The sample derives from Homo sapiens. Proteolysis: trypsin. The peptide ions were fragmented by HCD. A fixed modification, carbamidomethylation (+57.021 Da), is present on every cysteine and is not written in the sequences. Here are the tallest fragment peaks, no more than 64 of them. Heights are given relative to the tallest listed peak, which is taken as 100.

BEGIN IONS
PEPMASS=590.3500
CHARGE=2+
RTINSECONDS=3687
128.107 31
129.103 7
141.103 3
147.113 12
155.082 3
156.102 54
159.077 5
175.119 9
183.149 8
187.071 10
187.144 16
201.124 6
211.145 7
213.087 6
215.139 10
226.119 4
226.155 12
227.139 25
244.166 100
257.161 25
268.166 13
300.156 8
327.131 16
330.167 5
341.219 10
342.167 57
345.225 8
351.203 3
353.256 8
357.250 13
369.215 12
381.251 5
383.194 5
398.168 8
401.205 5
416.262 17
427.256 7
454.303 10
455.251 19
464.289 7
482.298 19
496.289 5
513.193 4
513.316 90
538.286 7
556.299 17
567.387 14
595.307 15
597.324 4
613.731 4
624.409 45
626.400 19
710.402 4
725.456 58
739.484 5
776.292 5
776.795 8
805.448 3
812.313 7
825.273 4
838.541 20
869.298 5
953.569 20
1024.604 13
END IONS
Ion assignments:
| m/z | ion |
|---|---|
| 147.11 | y1 +K |
| 244.17 | y2 +P |
| 357.25 | y3 +I |
| 567.39 | y5 +PI |
| 624.41 | y6 +G |
| 725.46 | y7 +T |
| 838.54 | y8 +L |
| 953.57 | y9 +D |
| 1024.60 | y10 +A |
| 156.10 | b1 +(ac)-L |
| 227.14 | b2 +A |
| 342.17 | b3 +D |
| 455.25 | b4 +L |
| 556.30 | b5 +T |
| 129.10 | y1-H2O |
| 226.16 | y2-H2O |
| 538.29 | b5-H2O |
| 595.31 | b6-H2O |
| 805.45 | b8-H2O |
| 128.11 | a1 |
| 427.26 | a4 |
| 155.08 | GP internal |
| 159.08 | TG internal |
| 183.15 | PI-CO internal |
| 187.07 | AD internal |
| 187.14 | LT-CO internal |
| 211.15 | PI internal |
| 215.14 | LT internal |
| 268.17 | GPI internal |
| 300.16 | ADL internal |
| 330.17 | DLT internal |
| 369.22 | LTGP internal |
| 381.25 | GPII internal |
| 401.21 | ADLT internal |
Matches:
#1 (ac)-LADLTGPIIPK (prob. 90%)
Mods: acetylation on the N-terminus
Elemental formula: C55H94N12O16
Mass error: -4.8 ppm
Explained intensity: 67%
Bonds covered: 9 of 10
Protein match: Tropomodulin-1 (TMOD1, P28289)
Species: Homo sapiens